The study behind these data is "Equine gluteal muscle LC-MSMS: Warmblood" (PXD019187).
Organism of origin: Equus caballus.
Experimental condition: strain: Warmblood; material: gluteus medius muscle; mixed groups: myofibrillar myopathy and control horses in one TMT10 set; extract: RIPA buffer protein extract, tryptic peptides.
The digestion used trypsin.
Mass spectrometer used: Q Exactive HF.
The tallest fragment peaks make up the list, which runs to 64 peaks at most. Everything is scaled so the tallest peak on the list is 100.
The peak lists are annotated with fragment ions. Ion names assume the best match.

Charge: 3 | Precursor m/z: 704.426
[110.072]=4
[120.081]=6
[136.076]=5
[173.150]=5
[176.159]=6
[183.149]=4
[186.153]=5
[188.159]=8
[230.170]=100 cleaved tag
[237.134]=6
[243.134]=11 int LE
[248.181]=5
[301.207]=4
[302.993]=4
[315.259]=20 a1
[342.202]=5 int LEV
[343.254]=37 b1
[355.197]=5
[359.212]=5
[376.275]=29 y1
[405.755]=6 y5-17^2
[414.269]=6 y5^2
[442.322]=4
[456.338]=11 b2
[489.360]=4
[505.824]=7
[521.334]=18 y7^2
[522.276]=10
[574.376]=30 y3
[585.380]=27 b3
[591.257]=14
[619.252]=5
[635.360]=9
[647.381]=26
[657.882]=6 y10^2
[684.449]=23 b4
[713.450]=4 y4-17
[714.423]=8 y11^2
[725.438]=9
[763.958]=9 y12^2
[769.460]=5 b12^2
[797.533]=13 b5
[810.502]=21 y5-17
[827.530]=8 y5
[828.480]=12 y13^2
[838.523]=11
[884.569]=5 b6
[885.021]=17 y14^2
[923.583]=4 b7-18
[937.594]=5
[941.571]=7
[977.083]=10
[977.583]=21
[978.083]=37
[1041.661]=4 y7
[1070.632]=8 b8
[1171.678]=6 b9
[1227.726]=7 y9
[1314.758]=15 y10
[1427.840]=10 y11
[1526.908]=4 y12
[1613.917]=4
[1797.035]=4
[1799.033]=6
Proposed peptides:
* [TMT6plex]-LLEVLSGETLPRPTK[TMT6plex] - 0.99
Molecular formula: C90[13C]8H169N21[15N]2O27
Intensity explained: 65%
Backbone bonds with an ion: 11 of 14
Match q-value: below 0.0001
Protein match: Spectrin beta chain (SPTB, A0A3Q2HTV6)
Order not shown by the fragments: G7-E8, P11-R12, P13-T14